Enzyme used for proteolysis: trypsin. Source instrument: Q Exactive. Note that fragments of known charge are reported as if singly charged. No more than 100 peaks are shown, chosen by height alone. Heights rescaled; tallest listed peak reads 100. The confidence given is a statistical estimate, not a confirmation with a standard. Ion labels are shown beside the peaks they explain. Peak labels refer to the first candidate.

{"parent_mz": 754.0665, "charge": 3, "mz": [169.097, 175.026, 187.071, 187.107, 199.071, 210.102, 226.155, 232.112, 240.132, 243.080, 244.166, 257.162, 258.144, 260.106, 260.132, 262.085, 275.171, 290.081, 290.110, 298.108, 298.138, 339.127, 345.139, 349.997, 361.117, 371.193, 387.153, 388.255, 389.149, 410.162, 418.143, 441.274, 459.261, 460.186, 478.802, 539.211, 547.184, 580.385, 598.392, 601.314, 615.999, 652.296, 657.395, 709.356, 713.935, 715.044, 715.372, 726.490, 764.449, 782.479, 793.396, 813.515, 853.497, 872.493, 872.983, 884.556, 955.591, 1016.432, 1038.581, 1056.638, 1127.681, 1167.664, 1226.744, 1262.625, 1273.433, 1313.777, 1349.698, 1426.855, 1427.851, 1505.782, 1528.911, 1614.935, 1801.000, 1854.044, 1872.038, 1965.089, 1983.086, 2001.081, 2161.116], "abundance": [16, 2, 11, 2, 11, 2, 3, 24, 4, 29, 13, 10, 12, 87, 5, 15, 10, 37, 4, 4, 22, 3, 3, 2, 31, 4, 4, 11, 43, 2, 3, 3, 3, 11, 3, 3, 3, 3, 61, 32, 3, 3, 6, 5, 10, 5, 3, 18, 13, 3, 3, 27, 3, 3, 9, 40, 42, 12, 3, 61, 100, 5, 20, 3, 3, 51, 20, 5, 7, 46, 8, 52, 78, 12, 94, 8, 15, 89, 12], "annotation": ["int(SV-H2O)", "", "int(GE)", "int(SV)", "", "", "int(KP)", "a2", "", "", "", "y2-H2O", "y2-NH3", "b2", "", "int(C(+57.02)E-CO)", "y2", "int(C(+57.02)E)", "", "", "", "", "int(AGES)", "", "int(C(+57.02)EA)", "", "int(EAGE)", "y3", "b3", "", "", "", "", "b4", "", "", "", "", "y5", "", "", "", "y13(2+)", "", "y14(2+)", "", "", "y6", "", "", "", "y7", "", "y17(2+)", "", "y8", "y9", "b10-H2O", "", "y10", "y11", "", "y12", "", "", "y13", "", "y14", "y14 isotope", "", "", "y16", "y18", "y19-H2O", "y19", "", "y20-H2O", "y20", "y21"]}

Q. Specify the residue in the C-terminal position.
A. Lysine, K.

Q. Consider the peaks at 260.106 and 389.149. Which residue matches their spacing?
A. The separation is 129.043, consistent with glutamate (E) at residue mass 129.043.

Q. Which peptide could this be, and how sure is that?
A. {"VC(+57.02)EAGESTLSVATAASKPLIQK": "secure"}

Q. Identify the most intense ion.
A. Peak at m/z 1127.681, assigned y11: the last 11 residues (ATAASKPLIQK), charge 1+.

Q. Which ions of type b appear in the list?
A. b2, b3 and b4.

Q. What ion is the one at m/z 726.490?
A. Ion y6 is the peak at m/z 726.490: the last 6 residues (KPLIQK), charge 1+.

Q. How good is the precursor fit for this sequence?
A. The m/z should be 754.0666 in theory, so the error is -0.2 ppm.